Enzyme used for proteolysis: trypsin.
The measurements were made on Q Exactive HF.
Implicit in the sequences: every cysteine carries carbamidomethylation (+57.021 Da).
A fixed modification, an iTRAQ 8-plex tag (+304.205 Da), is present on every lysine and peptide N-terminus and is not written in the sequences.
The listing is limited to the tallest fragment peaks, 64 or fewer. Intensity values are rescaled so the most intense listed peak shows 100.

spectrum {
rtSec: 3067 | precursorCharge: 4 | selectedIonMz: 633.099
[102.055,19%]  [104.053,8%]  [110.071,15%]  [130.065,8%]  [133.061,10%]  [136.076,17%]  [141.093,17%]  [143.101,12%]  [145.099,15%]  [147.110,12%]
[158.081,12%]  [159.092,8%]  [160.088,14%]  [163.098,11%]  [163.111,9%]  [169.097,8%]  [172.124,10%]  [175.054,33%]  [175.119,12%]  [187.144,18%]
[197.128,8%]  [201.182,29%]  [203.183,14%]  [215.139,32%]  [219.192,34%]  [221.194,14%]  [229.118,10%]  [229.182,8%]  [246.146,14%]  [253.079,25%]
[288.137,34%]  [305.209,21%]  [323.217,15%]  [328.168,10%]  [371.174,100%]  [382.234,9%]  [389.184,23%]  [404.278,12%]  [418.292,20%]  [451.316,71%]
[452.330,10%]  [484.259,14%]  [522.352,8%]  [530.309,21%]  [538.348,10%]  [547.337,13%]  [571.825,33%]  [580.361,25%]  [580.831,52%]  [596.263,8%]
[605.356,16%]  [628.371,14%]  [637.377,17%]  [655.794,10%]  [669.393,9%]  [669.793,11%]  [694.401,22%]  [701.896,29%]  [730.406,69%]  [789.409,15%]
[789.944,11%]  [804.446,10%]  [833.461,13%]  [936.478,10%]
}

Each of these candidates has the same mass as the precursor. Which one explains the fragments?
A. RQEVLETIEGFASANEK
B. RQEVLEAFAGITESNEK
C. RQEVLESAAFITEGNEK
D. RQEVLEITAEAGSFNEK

Option A, RQEVLETIEGFASANEK. How many b and y ions does each candidate match? 8 for A, 4 for B, 4 for C and 5 for D.

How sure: almost certain, 99%
Labelled peaks: 451.316 is y1+; 580.361 is y2+; 694.401 is y3+; 530.309 is b6++; 580.831 is b7++; 637.377 is b8++; 701.896 is b9++; 730.406 is b10++; 571.825 is b7-H2O++; 628.371 is b8-H2O++; 102.055 is E immonium